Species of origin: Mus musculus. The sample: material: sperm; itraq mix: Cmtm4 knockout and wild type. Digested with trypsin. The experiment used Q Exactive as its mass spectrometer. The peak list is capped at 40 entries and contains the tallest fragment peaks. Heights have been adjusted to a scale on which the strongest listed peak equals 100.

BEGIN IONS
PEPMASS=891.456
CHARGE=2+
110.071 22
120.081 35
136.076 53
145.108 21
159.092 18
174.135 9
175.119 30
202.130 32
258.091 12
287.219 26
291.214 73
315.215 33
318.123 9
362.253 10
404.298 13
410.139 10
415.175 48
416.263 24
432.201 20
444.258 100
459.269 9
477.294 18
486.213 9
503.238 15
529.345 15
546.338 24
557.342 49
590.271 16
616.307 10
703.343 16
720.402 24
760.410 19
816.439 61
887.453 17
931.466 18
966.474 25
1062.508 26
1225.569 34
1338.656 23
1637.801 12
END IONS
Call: [iTRAQ4plex]-GLELYMDLLSAPC[Carbamidomethyl]R
Estimated probability: 99%
Modified residues: an iTRAQ 4-plex tag on the N-terminus and carbamidomethylation on C13 | Formula: C75[13C]3H128N19[15N]O23S2 | Calculated monoisotopic mass: 1780.8974 Da | Bonds covered: 11 of 13 | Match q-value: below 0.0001 | Organism: Mus musculus | Neutral mass: 1780.897 Da
Assignments:
136.076 Imm-Y
145.108 cleaved tag
174.135 a1
175.119 y1
202.130 b1
258.091 int. PC[Carbamidomethyl]
287.219 a2
315.215 b2
318.123 y2-NH3
410.139 int. YMD
415.175 y3-NH3
416.263 a3
432.201 y3
444.258 b3
486.213 y4-NH3
503.238 y4
529.345 a4
557.342 b4
590.271 y5
720.402 b5
816.439 y7
931.466 y8
966.474 b7
1062.508 y9
1225.569 y10
1338.656 y11